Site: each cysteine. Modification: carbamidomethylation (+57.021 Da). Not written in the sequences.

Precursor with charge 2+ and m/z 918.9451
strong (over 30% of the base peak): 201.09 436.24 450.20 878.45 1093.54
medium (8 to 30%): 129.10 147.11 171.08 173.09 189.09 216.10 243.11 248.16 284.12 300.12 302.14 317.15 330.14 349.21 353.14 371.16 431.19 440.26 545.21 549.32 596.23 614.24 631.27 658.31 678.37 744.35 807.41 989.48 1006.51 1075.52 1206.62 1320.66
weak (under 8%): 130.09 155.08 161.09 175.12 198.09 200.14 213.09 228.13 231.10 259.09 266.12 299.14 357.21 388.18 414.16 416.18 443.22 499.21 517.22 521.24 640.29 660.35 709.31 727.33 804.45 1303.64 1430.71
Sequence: AETSQNISQAEEISTTK
Confidence: 99%
Elemental formula: C74H125N21O33
Calculated mass: 1835.8749 Da
Intensity explained: 81%
Bond coverage: 14 of 16
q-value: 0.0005
Peak assignments: 129.10 is y1-H2O, 130.09 is y1-NH3, 147.11 is y1, 161.09 is int TS-CO, 171.08 is int TS-H2O, 173.09 is a2, 189.09 is int TS, 198.09 is int SQ-H2O, 200.14 is int NI-CO, 201.09 is b2, 213.09 is int ET-H2O, 216.10 is int SQ, 228.13 is int NI, 231.10 is int ET, 243.11 is int QN, 248.16 is y2, 259.09 is int EE, 284.12 is b3-H2O, 299.14 is int TSQ-H2O, 302.14 is b3, 317.15 is int TSQ, 349.21 is y3, 371.16 is b4-H2O, 416.18 is int SQAE, 431.19 is int TSQN, 436.24 is y4, 443.22 is int SQNI, 499.21 is b5-H2O, 517.22 is b5, 549.32 is y5, 614.24 is b6-NH3, 631.27 is b6, 660.35 is y6-H2O, 678.37 is y6, 727.33 is b7-NH3, 744.35 is b7, 807.41 is y7, 878.45 is y8, 989.48 is y9-NH3, 1006.51 is y9, 1075.52 is y10-H2O, 1093.54 is y10, 1206.62 is y11, 1303.64 is y12-NH3, 1320.66 is y12, 1430.71 is y13-H2O

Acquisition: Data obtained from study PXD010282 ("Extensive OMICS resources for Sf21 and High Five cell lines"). Species in the dataset: Spodoptera frugiperda and Trichoplusia ni. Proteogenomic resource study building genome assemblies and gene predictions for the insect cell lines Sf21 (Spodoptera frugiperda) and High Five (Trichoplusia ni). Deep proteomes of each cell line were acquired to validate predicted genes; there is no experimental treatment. Sample conditions: strain: Sf21; material: cells; extract: tryptic peptides, high pH reversed-phase prefractionated; method: MaxQuant Andromeda peak list, HCD FTMS. Peptides were produced with trypsin as the protease. Fragment m/z values are singly charged equivalents where a charge could be assigned, and as recorded otherwise.